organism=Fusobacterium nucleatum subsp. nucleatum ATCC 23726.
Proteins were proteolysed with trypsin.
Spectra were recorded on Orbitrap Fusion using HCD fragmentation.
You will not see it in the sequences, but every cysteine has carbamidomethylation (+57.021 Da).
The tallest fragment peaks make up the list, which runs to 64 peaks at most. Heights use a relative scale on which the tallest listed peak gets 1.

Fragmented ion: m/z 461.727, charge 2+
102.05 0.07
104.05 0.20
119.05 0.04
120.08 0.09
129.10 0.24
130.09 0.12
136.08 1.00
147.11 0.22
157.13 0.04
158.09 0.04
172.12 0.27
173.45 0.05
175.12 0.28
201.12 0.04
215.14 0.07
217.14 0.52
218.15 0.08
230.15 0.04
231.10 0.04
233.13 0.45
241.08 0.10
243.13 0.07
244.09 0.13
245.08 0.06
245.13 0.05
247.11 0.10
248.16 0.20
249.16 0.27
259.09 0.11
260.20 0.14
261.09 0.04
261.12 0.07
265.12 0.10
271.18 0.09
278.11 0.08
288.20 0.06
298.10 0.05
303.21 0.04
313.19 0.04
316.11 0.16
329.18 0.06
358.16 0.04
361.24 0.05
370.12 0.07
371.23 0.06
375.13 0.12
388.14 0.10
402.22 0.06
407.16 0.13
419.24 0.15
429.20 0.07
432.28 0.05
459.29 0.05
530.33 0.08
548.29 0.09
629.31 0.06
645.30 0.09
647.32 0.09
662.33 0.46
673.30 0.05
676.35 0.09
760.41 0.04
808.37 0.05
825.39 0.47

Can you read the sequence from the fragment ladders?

The precursor ion (m/z 461.727, charge 2+) has a neutral mass of 921.439 Da.

y ions, from the C-terminus, starting at water plus a proton (19.018):
y1 175.12: +156.10 = R
y2 288.20: +113.08 = L/I
y3 419.24: +131.04 = M
y4 548.29: +129.05 = E
y5 662.33: +114.04 = N
y6 825.39: +163.06 = Y
From the last y ion to the whole peptide (MH+): 97.06 = P

The spectrum is assigned to PYNEMIR, calculated mass 921.438 Da. The mass differences alone cannot distinguish L from I.

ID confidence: 99%
Fragment matches: y1 175.12 | y2 288.20 | y3 419.24 | y4 548.29 | y5 662.33 | y6 825.39 | b2 261.12 | y1-17 158.09 | y2-17 271.18 | y3-17 402.22 | y5-17 645.30 | y6-17 808.37 | a2 233.13 | MI-28 internal 217.14 | NE internal 244.09 | MI internal 245.13 | EM internal 261.09 | YN internal 278.11 | NEM internal 375.13 | YNE internal 407.16 | immonium E 102.05 | immonium M 104.05 | immonium Y 136.08